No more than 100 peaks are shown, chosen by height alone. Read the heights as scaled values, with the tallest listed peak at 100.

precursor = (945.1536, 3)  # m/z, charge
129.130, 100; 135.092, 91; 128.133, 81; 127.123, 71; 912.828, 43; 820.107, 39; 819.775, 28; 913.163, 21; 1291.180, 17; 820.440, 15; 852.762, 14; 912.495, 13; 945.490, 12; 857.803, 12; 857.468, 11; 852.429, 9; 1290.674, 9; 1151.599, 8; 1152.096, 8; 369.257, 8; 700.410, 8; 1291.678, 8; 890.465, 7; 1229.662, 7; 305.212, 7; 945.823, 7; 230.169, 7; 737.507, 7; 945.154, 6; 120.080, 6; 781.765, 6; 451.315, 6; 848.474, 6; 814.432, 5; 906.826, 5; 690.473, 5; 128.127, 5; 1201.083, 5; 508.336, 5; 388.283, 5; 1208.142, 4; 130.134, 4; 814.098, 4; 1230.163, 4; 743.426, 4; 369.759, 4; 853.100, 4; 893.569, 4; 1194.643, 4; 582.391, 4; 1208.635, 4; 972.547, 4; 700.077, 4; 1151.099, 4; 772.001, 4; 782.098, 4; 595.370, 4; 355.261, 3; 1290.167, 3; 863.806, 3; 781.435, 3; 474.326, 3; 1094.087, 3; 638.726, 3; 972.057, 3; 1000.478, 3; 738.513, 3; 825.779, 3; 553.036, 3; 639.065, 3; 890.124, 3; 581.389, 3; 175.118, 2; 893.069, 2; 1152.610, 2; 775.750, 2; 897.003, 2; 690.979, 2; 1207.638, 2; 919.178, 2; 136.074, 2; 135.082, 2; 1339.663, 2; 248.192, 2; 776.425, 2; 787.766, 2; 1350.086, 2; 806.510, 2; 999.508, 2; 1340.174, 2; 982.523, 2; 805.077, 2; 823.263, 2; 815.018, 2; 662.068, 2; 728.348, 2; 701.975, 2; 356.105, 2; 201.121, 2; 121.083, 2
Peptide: [+304.2071]-K[+304.2071]PIK[+304.2071]YLEES[+79.9663]DEDDLF, probability 90%
Chemical formula: C107[13C]21H201N20[15N]6O42P
Theoretical neutral mass: 2832.4656 Da
Matched intensity: 40%
Backbone bonds with an ion: 5 of 14
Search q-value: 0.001
Protein match: DNA topoisomerase 2-alpha (TOP2A, P11388)
Position in protein: 1517-1531
Organism: Homo sapiens
Measured neutral mass: 2832.439 Da
Order taken from the database: P2-I3, L6-E7, E8-F15
Peak annotations:
  120.08 immonium F
  121.08 immonium F 13C
  127.12 reporter ion
  128.13 reporter ion
  128.13 reporter ion
  129.13 reporter ion
  130.13 reporter ion
  136.07 immonium Y
  305.21 intact tag
  369.26 b1²⁺
  369.76 b1²⁺ 13C
  474.33 b3²⁺
  690.47 b4²⁺
  690.98 b4²⁺ 13C
  737.51 b1
  738.51 b1 13C
  772.00 b5²⁺
  893.07 b7²⁺
  893.57 b7²⁺ 13C
  912.50 prec-H3PO4³⁺
  945.15 prec³⁺
  945.49 prec³⁺ 13C
  945.82 prec³⁺ 13C2

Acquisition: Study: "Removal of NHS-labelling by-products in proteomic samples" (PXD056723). Species in the dataset: Homo sapiens and Bos taurus. Recorded for this sample: strain: Expi293; material: cell line tryptic peptides; treatment: pooled quench conditions; extract: phosphopeptide enriched (Zr IMAC); pooled channels: Tris, hydroxylamine, methylamine quench. The sample was digested using trypsin. Instrument used: Orbitrap Ascend. Fragmentation used: HCD.